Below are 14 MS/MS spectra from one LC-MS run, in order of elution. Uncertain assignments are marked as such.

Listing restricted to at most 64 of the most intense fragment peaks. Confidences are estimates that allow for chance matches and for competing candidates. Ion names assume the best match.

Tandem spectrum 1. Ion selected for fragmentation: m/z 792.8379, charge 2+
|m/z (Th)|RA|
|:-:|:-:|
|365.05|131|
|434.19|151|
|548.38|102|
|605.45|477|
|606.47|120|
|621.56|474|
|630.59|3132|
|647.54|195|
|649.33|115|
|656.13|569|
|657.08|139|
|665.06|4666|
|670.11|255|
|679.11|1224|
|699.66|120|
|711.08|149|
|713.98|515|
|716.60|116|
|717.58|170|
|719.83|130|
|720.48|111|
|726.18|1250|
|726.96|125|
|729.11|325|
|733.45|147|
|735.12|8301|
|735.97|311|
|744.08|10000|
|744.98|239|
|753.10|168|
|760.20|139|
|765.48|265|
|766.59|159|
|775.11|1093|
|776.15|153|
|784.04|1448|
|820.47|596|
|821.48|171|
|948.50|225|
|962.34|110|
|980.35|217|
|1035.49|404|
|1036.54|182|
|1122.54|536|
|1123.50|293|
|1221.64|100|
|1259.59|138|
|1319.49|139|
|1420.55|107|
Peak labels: y6 548.38 | y7 +G 605.45 | y9 +SQ 820.47 | y10 +Q 948.50 | y11 +S 1035.49 | y12 +S 1122.54 | y13²⁺ +H 630.59 | y14²⁺ +S[Phospho] 713.98 | b7 765.48 | b9 +SQ 980.35 | y13-H2O²⁺ 621.56 | y14-H3PO4²⁺ 665.06 | prec-H3PO4²⁺ 744.08 | prec-H2O²⁺ 784.04 | y7 iso1 606.47 | b7 iso1 766.59 | y9 iso1 821.48 | y11 iso1 1036.54
Best candidate: ASS[Phospho]HSSQSQGGGSVTK - 0.75; AS[Phospho]SHSSQSQGGGSVTK - 0.15
Source protein: Prelamin-A/C (Lmna, P48678)
Taxon: Mus musculus
Observed mass: 1583.661 Da

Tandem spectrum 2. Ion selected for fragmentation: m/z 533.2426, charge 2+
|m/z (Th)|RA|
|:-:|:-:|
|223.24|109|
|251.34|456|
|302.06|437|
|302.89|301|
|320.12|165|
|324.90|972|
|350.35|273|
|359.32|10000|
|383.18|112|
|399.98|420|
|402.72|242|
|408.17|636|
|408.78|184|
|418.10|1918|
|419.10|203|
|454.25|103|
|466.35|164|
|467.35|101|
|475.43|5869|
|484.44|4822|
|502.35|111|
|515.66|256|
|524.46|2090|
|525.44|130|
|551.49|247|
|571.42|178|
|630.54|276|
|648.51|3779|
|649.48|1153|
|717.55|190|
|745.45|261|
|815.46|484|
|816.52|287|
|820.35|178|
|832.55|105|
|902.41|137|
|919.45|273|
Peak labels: y5 551.49 | y6 +P 648.51 | y6²⁺ 324.90 | y7 +S[Phospho] 815.46 | b2 +YS 251.34 | b3 +S[Phospho] 418.10 | b8 919.45 | y6-H2O 630.54 | y7-H3PO4 717.55 | y7-H3PO4²⁺ 359.32 | y8-H3PO4²⁺ 402.72 | b3-H3PO4 320.12 | prec-H3PO4²⁺ 484.44 | prec-H2O²⁺ 524.46 | b3 iso1 419.10 | y6 iso1 649.48 | y7 iso1 816.52
Best candidate: YSS[Phospho]PPAHVK - 0.99
Monoisotopic mass: 1064.4692 Da
Precursor mass error: +1.3 ppm
Source protein: Titin (Ttn, A2ASS6)
Taxon: Mus musculus
Observed mass: 1064.471 Da

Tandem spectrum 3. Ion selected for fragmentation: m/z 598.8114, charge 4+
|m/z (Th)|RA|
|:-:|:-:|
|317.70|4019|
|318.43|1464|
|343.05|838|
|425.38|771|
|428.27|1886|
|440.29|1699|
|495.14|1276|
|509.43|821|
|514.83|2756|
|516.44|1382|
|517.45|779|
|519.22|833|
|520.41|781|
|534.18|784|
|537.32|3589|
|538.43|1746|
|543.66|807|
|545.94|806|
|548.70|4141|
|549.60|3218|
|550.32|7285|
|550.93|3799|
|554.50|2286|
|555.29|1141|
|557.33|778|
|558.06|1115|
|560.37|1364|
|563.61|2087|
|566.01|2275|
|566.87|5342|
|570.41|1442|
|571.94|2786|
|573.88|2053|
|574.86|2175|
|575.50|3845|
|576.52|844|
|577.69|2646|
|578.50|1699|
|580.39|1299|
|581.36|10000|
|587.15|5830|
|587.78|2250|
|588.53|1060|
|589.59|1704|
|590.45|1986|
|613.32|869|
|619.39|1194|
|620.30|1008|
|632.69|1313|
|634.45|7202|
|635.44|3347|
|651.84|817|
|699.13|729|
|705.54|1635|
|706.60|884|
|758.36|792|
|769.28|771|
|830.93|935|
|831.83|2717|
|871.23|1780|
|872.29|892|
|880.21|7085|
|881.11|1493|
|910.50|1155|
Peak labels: y5 537.32 | y6 +P 634.45 | y7 +A 705.54 | y10²⁺ +PTQ 516.44 | y20³⁺ 769.28 | b8 910.50 | b15²⁺ 880.21 | y11-H3PO4²⁺ 550.93 | b11-H3PO4²⁺ 632.69 | y4 or b4 440.29 | b15³⁺ or b16-H3PO4³⁺ 587.15 | y16-H3PO4²⁺ or b15-H2O²⁺ 871.23 | y6 iso1 635.44 | y7 iso1 706.60
Best candidate: SVRPNLQDKRS[Phospho]PTQAPPPPAR - 0.90; S[Phospho]VRPNLQDKRSPTQAPPPPAR - 0.05
Monoisotopic mass: 2391.2172 Da
Precursor mass error: -0.3 ppm
Source protein: Sorbin and SH3 domain containing 2 (Sorbs2, D3Z0N2)
Taxon: Mus musculus
Observed mass: 2391.216 Da

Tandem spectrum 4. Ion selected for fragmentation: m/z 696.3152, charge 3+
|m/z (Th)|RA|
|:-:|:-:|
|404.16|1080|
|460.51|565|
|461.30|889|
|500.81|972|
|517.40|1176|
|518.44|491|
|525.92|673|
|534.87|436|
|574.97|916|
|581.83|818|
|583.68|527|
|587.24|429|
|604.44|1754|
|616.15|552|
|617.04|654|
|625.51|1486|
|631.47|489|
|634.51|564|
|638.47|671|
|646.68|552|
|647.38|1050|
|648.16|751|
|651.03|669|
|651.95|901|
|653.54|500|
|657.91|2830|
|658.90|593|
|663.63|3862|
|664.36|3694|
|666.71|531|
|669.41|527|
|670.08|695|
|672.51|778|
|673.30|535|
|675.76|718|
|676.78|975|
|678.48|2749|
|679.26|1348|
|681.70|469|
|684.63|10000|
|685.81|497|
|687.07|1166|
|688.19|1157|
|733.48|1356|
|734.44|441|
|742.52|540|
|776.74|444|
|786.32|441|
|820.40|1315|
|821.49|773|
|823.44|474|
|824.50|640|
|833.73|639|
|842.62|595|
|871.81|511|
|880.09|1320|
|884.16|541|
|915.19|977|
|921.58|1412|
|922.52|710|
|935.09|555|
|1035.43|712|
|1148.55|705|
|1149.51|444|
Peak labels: y3 +TQR 404.16 | y4 +L 517.40 | y5 +S 604.44 | y6 +E 733.48 | y7 +S 820.40 | y8 +T 921.58 | y8²⁺ 461.30 | y16²⁺ 915.19 | b11²⁺ 634.51 | b13²⁺ +SE 742.52 | b15²⁺ +SL 842.62 | b9-H2O 1035.43 | b10-H2O 1148.55 | b10-H3PO4²⁺ 534.87 | b10-H2O²⁺ 574.97 | b11-H2O²⁺ 625.51 | prec-H3PO4³⁺ 663.63 | y4 iso1 518.44 | y6 iso1 734.44 | y7 iso1 821.49 | y8 iso1 922.52
Best candidate: EESARSS[Phospho]PELTSESLTQR - 0.70; EESARS[Phospho]SPELTSESLTQR - 0.15; EES[Phospho]ARSSPELTSESLTQR - 0.10
Source protein: Supervillin (Svil, Q8K4L3)
Taxon: Mus musculus
Observed mass: 2085.924 Da

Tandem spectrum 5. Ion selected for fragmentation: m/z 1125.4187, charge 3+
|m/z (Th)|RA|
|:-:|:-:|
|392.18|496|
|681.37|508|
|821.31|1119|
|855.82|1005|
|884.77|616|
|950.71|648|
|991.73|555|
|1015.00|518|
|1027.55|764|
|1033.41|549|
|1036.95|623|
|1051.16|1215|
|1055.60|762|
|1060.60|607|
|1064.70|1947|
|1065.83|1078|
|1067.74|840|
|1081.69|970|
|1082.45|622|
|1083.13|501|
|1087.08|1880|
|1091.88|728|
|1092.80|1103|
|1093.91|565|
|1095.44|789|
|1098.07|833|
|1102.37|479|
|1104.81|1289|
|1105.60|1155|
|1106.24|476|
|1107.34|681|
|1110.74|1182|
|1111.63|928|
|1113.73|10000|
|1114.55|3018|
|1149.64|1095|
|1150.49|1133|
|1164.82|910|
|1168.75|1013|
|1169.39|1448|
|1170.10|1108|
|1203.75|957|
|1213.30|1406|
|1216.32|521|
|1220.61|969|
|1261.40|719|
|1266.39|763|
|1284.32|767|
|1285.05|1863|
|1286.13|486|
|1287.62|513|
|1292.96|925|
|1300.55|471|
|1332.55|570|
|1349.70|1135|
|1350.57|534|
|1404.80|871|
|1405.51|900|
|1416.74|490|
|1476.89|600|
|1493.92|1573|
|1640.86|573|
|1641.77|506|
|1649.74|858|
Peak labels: y3 +C[Carbamidomethyl]GR 392.18 | y15²⁺ 821.31 | y20²⁺ 1113.73 | y22²⁺ +AQ 1213.30 | y23²⁺ +C[Carbamidomethyl] 1292.96 | y24²⁺ +L 1349.70 | y26²⁺ +C[Carbamidomethyl]Q 1493.92 | y28³⁺ +C[Carbamidomethyl]L 1087.08 | b9 1149.64 | y24-H3PO4²⁺ 1300.55 | y25-H2O²⁺ 1404.80 | y20-H3PO4²⁺ or y19²⁺ 1064.70 | prec-H3PO4³⁺ 1092.80
Best candidate: DC[Carbamidomethyl]LC[Carbamidomethyl]QLC[Carbamidomethyl]AQPM[Oxidation]SSS[Phospho]PKEASC[Carbamidomethyl]SSNC[Carbamidomethyl]AGC[Carbamidomethyl]GR - 0.35; DC[Carbamidomethyl]LC[Carbamidomethyl]QLC[Carbamidomethyl]AQPM[Oxidation]SSSPKEASC[Carbamidomethyl]SS[Phospho]NC[Carbamidomethyl]AGC[Carbamidomethyl]GR - 0.20; DC[Carbamidomethyl]LC[Carbamidomethyl]QLC[Carbamidomethyl]AQPM[Oxidation]SSSPKEASC[Carbamidomethyl]S[Phospho]SNC[Carbamidomethyl]AGC[Carbamidomethyl]GR - 0.15; DC[Carbamidomethyl]LC[Carbamidomethyl]QLC[Carbamidomethyl]AQPM[Oxidation]SSSPKEAS[Phospho]C[Carbamidomethyl]SSNC[Carbamidomethyl]AGC[Carbamidomethyl]GR - 0.10
Observed mass: 3373.234 Da

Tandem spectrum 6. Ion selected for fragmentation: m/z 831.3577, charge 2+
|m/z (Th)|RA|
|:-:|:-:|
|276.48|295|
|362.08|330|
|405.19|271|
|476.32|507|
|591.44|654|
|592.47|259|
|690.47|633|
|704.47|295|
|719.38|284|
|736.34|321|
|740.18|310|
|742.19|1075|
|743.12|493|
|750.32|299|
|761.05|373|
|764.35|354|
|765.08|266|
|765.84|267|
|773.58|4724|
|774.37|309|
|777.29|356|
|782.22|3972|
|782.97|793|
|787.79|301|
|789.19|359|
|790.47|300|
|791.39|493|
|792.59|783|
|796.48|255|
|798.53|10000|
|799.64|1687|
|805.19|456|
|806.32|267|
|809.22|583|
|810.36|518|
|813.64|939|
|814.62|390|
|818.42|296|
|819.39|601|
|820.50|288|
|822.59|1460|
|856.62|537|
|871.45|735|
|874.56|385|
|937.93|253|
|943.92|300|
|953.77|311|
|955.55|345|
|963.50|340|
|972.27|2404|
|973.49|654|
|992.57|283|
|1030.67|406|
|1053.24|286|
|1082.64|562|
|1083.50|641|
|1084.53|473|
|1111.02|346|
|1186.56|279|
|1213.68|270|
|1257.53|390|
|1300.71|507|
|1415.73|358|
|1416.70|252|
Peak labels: y3 +ETR 405.19 | y4 +A 476.32 | y5 +D 591.44 | y6 +L 704.47 | y7 +S[Phospho] 871.45 | y10 +LQT 1213.68 | y11 +S 1300.71 | y12 +D 1415.73 | b6 690.47 | b7 +T 791.39 | b10 +S[Phospho]LD 1186.56 | b11 +A 1257.53 | y7-H3PO4 773.58 | y8-H3PO4 874.56 | y8-NH3 955.55 | y9-NH3 1083.50 | prec-H3PO4²⁺ 782.22 | prec-H2O²⁺ 822.59 | y5 iso1 592.47 | y9-NH3 iso1 1084.53
Best candidate: M[Oxidation]VDSLQTS[Phospho]LDAETR - 0.90; M[Oxidation]VDSLQT[Phospho]SLDAETR - 0.10
Monoisotopic mass: 1660.7015 Da
Precursor mass error: -0.4 ppm
Observed mass: 1660.701 Da

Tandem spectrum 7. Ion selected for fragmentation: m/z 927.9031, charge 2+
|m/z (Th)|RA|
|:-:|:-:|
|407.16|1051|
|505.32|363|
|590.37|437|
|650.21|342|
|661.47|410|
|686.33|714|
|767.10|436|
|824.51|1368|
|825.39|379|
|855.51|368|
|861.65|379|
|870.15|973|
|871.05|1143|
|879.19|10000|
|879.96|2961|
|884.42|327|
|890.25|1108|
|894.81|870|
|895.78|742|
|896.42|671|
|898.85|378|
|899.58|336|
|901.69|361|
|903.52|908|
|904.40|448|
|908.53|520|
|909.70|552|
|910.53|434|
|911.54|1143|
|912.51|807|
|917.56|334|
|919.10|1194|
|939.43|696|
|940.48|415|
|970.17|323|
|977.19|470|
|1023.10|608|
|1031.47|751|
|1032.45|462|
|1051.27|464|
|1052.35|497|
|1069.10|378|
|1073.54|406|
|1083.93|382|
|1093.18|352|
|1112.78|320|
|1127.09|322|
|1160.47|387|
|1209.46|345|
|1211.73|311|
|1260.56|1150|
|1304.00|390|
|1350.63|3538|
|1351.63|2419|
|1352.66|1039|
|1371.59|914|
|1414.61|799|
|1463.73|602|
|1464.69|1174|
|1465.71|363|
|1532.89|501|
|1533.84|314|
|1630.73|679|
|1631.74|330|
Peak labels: y5 590.37 | y6 +A 661.47 | y7 +Y 824.51 | y8 +D 939.43 | y12 1350.63 | y13 +L 1463.73 | y14 +S[Phospho] 1630.73 | y15²⁺ +H 884.42 | b4 505.32 | b9 1031.47 | b13 1464.69 | y14-H3PO4 1532.89 | b4-H3PO4 407.16 | prec-H3PO4²⁺ 879.19 | prec-H2O²⁺ 919.10 | y7 iso1 825.39 | y8 iso1 940.48 | b9 iso1 1032.45 | y12 iso1 1351.63 | b13 iso1 1465.71 | y14-H3PO4 iso1 1533.84 | y14 iso1 1631.74
Best candidate: SHS[Phospho]LPNSLDYAQASER - 0.85; S[Phospho]HSLPNSLDYAQASER - 0.10
Monoisotopic mass: 1853.7945 Da
Precursor mass error: -1.5 ppm
Source protein: Regulator of microtubule dynamics protein 3 (Rmdn3, Q3UJU9)
Taxon: Mus musculus
Observed mass: 1853.792 Da

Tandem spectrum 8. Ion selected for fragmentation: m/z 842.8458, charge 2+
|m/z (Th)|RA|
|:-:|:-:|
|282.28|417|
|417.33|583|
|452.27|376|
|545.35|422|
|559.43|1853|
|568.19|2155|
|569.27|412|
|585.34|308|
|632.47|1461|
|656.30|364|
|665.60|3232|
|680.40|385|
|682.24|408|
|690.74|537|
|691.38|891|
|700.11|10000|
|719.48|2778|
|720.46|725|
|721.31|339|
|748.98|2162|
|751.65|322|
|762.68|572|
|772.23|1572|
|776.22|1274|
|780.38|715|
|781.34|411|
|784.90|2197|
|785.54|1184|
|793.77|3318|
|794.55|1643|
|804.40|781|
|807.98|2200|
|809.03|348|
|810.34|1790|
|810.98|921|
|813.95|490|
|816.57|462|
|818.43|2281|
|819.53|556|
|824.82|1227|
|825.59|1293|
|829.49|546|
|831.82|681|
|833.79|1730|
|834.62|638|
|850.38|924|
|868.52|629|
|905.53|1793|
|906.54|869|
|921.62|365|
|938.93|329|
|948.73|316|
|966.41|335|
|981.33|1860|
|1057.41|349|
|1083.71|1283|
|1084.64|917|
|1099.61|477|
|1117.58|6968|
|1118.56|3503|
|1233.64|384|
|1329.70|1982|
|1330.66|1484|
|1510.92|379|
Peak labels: y3 +LER 417.33 | y4 +Q 545.35 | y5 +S 632.47 | y6 +S 719.48 | y7 +W 905.53 | y9 +PD 1117.58 | y9²⁺ 559.43 | y11 +PD 1329.70 | y11²⁺ 665.60 | y12²⁺ +S[Phospho] 748.98 | b5 568.19 | b7 +PD 780.38 | b8 +W 966.41 | y9-H2O 1099.61 | y12-H3PO4²⁺ 700.11 | b7-H3PO4 682.24 | b8-H3PO4 868.52 | prec-H3PO4²⁺ 793.77 | prec-H2O²⁺ 833.79 | b5 iso1 569.27 | y6 iso1 720.46 | b7 iso1 781.34 | y7 iso1 906.54 | y9 iso1 1118.56 | y11 iso1 1330.66
Best candidate: STS[Phospho]PDPDWSSQLER - 0.98
Monoisotopic mass: 1683.6778 Da
Precursor mass error: -0.4 ppm
Source protein: Synaptopodin-2 (Synpo2, Q91YE8)
Taxon: Mus musculus
Observed mass: 1683.677 Da

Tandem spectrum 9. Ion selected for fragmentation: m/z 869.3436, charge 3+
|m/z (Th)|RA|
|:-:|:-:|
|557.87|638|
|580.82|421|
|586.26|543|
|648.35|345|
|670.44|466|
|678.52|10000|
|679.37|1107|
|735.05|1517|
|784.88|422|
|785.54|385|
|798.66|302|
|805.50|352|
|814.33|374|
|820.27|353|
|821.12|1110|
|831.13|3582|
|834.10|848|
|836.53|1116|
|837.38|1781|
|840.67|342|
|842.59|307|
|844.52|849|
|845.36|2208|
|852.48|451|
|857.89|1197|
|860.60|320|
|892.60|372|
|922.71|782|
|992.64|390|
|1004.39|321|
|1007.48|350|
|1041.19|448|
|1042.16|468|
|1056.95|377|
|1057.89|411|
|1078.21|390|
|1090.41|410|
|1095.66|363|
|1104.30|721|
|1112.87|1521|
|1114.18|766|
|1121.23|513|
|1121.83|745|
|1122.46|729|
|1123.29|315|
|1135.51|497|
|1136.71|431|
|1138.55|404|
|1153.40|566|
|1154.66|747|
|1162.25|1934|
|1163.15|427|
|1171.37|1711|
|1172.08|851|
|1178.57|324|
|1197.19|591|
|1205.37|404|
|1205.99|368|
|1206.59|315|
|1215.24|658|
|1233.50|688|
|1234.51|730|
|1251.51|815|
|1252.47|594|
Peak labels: y11 1171.37 | y13²⁺ +PS 678.52 | y14²⁺ +L 735.05 | b11 1251.51 | y7-H2O 845.36 | b22-H2O²⁺ or b22-NH3²⁺ 1162.25 | prec-H3PO4³⁺ 836.53 | b11 iso1 1252.47
Best candidate: TLS[Phospho]QSS[Phospho]ESGTLPSGPPGHTMEVSC[Carbamidomethyl] - 0.20; TLS[Phospho]QS[Phospho]SESGTLPSGPPGHTMEVSC[Carbamidomethyl] - 0.15; TLS[Phospho]QSSES[Phospho]GTLPSGPPGHTMEVSC[Carbamidomethyl] - 0.15; T[Phospho]LSQSS[Phospho]ESGTLPSGPPGHTMEVSC[Carbamidomethyl] - 0.10
Observed mass: 2605.009 Da

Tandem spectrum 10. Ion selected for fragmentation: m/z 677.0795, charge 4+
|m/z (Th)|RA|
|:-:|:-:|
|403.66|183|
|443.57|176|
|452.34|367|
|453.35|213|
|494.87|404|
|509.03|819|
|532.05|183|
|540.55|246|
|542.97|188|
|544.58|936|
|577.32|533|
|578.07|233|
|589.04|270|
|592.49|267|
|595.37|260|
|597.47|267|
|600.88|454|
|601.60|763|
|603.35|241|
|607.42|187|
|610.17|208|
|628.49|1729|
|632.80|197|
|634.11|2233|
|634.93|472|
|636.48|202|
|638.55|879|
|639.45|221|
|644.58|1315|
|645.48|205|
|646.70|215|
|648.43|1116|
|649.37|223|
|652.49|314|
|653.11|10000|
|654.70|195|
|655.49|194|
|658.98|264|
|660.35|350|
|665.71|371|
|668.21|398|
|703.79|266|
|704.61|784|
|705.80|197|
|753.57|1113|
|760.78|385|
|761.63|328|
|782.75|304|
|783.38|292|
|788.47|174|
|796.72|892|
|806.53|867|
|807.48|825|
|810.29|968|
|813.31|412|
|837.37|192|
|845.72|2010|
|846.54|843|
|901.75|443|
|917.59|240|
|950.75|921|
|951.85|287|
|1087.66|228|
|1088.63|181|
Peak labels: y12²⁺ 753.57 | y13²⁺ +I 810.29 | y16²⁺ +PLA 950.75 | y16³⁺ 634.11 | b8 806.53 | b10²⁺ +PL 509.03 | b11 +A 1087.66 | b11²⁺ 544.58 | b12²⁺ +I 600.88 | y10-H3PO4²⁺ 597.47 | y14-H3PO4²⁺ 796.72 | b7-H2O 660.35 | y14²⁺ or y22³⁺ 845.72 | b11 iso1 1088.63
Best candidate: VAAGHELQPLAIVDQRPS[Phospho]SRASS[Phospho]R - 0.15; VAAGHELQPLAIVDQRPSS[Phospho]RASS[Phospho]R - 0.15; VAAGHELQPLAIVDQRPS[Phospho]SRAS[Phospho]SR - 0.15; VAAGHELQPLAIVDQRPSS[Phospho]RAS[Phospho]SR - 0.15
Observed mass: 2704.289 Da

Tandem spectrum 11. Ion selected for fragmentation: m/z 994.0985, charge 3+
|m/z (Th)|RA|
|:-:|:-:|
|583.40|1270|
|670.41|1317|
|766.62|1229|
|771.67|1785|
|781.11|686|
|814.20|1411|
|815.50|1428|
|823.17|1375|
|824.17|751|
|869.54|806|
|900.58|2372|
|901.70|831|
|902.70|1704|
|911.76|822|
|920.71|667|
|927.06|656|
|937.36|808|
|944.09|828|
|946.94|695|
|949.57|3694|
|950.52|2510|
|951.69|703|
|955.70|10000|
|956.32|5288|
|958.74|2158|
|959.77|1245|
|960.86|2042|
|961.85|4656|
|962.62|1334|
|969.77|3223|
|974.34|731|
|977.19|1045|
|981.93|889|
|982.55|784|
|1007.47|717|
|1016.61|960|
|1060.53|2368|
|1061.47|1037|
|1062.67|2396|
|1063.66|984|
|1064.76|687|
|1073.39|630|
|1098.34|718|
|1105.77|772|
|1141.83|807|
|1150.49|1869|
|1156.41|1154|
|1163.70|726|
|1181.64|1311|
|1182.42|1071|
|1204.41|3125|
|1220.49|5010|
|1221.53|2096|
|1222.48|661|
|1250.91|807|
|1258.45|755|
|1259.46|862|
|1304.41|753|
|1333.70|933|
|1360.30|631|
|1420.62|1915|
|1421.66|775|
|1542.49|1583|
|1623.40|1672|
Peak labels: y5 583.40 | y6 +S 670.41 | y8 +ET 900.58 | y9 +C[Carbamidomethyl] 1060.53 | y10 +C[Carbamidomethyl] 1220.49 | y11 +L 1333.70 | y12 +S 1420.62 | y17²⁺ 1016.61 | y22²⁺ 1250.91 | b10 949.57 | b11 +L 1062.67 | b12 +T 1163.70 | b15²⁺ +S[Phospho]TE 781.11 | b20²⁺ 1105.77 | b21²⁺ +T 1156.41 | b25²⁺ 1360.30 | y13-H2O²⁺ 766.62 | y17-H2O²⁺ 1007.47 | b16-H2O²⁺ 815.50 | prec-H3PO4³⁺ 961.85 | y8 iso1 901.70 | b10 iso1 950.52 | y9 iso1 1061.47 | b11 iso1 1063.66 | y10 iso1 1221.53 | y12 iso1 1421.66
Best candidate: ATNHGVGQAILTS[Phospho]TESLC[Carbamidomethyl]C[Carbamidomethyl]ETSSFSDK - 0.60; ATNHGVGQAILTST[Phospho]ESLC[Carbamidomethyl]C[Carbamidomethyl]ETSSFSDK - 0.15; ATNHGVGQAILTSTES[Phospho]LC[Carbamidomethyl]C[Carbamidomethyl]ETSSFSDK - 0.10; ATNHGVGQAILT[Phospho]STESLC[Carbamidomethyl]C[Carbamidomethyl]ETSSFSDK - 0.10
Source protein: Perilipin-4 (Plin4, O88492)
Taxon: Mus musculus
Observed mass: 2979.274 Da

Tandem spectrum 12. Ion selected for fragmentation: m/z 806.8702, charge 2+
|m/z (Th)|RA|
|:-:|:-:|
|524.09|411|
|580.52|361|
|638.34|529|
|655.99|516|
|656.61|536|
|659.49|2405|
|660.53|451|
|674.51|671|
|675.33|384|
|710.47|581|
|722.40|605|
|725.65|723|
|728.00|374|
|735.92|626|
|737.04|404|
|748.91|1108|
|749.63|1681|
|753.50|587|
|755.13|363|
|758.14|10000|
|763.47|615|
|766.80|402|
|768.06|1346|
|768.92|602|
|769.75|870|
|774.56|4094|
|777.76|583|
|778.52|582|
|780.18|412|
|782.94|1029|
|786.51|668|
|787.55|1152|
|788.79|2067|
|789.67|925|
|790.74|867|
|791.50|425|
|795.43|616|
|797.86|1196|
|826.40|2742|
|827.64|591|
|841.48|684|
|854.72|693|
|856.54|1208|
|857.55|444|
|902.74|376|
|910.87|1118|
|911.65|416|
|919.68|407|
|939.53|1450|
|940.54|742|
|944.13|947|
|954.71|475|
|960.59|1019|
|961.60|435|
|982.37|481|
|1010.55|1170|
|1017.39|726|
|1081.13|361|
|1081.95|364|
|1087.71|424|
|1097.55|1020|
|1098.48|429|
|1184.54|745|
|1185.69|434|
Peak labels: y5 659.49 | y6 +S[Phospho] 826.40 | y7 +I 939.53 | y8 +A 1010.55 | y9 +S 1097.55 | y10 +S 1184.54 | b7 674.51 | b8 +I 787.55 | y7-H3PO4 841.48 | b9-H3PO4 856.54 | prec-H3PO4²⁺ 758.14 | prec-H2O²⁺ 797.86 | y5 iso1 660.53 | b7 iso1 675.33 | b9-H3PO4 iso1 857.55 | y7 iso1 940.54 | y9 iso1 1098.48 | y10 iso1 1185.69
Best candidate: LDSLSSAIS[Phospho]PSWNR - 0.85
Monoisotopic mass: 1611.7294 Da
Precursor mass error: -2.2 ppm
Source protein: Unconventional myosin-XVIIIa (Myo18a, A0A4Y5WWJ7)
Taxon: Mus musculus
Observed mass: 1611.726 Da

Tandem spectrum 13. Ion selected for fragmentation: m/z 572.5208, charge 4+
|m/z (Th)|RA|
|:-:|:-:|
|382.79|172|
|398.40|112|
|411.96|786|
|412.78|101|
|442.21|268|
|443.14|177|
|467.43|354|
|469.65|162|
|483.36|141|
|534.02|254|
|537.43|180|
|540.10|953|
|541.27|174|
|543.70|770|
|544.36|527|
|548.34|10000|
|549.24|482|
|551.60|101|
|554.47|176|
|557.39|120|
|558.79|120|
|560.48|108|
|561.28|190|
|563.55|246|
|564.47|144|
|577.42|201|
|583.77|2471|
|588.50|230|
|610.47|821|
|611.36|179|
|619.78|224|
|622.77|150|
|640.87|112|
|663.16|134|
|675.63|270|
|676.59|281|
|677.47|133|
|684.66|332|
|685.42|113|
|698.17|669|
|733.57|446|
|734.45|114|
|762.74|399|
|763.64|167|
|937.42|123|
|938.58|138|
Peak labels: y5 588.50 | y7²⁺ +FS 411.96 | y13²⁺ 698.17 | y14²⁺ +E 762.74 | b9²⁺ 540.10 | b13²⁺ 733.57 | b4-H2O 442.21 | b13-H3PO4²⁺ 684.66 | prec-H3PO4⁴⁺ 548.34
Best candidate: RTSDS[Phospho]HEDAGTLDFSSLLKK - 0.45; RTS[Phospho]DSHEDAGTLDFSSLLKK - 0.35; RT[Phospho]SDSHEDAGTLDFSSLLKK - 0.15
Source protein: Myosin-binding protein C, cardiac-type (Mybpc3, Q3UIK0)
Taxon: Mus musculus
Observed mass: 2286.054 Da

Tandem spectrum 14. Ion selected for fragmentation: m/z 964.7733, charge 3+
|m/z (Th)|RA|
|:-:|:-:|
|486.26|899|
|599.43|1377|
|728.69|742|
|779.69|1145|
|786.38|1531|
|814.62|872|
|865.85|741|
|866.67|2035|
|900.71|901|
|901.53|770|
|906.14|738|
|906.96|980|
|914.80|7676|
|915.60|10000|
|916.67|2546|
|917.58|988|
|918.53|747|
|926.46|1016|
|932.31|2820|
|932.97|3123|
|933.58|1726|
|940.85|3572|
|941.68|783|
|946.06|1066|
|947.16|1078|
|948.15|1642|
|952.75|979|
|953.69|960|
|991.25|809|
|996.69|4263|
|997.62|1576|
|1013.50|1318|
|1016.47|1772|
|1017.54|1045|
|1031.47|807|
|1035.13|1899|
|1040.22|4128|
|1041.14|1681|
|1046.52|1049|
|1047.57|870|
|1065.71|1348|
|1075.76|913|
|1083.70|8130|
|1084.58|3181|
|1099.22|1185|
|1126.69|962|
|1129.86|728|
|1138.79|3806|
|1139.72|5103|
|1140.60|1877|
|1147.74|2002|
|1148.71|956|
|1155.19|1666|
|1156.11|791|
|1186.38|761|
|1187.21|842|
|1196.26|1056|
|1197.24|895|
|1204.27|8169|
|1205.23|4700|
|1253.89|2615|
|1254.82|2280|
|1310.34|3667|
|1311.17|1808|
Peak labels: y7 1016.47 | y13²⁺ 779.69 | y16²⁺ +PSS 914.80 | y17²⁺ +Y 996.69 | y18²⁺ +S 1040.22 | y19²⁺ +S 1083.70 | y20²⁺ +Q 1147.74 | y21²⁺ +L 1204.27 | y22²⁺ +V 1253.89 | y23²⁺ +L 1310.34 | b4 486.26 | b5 +L 599.43 | y16-H2O²⁺ 906.14 | y21-H3PO4²⁺ 1155.19 | b19-H2O²⁺ 1013.50 | b7 or y14-NH3²⁺ 814.62 | y8-H3PO4 or b9-H2O 1046.52 | prec-H3PO4³⁺ 932.31 | y7 iso1 1017.54
Best candidate: LC[Carbamidomethyl]LVLQSSYPSSPSAASQS[Phospho]YEC[Carbamidomethyl]LHK - 0.25; LC[Carbamidomethyl]LVLQSSYPSS[Phospho]PSAASQSYEC[Carbamidomethyl]LHK - 0.20; LC[Carbamidomethyl]LVLQSSYPSSPSAASQSY[Phospho]EC[Carbamidomethyl]LHK - 0.20; LC[Carbamidomethyl]LVLQSSYPS[Phospho]SPSAASQSYEC[Carbamidomethyl]LHK - 0.10
Observed mass: 2891.298 Da

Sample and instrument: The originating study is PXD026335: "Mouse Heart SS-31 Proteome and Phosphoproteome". The material is from Mus musculus. Sample conditions: material: heart; extract: phosphopeptide enrichment (Fe-IMAC); method: LTQ Orbitrap Velos, CID ion trap MS/MS. Protease used: trypsin. Ions fragmented via CID. Fragment masses are of low resolution, good to about 0.5 m/z.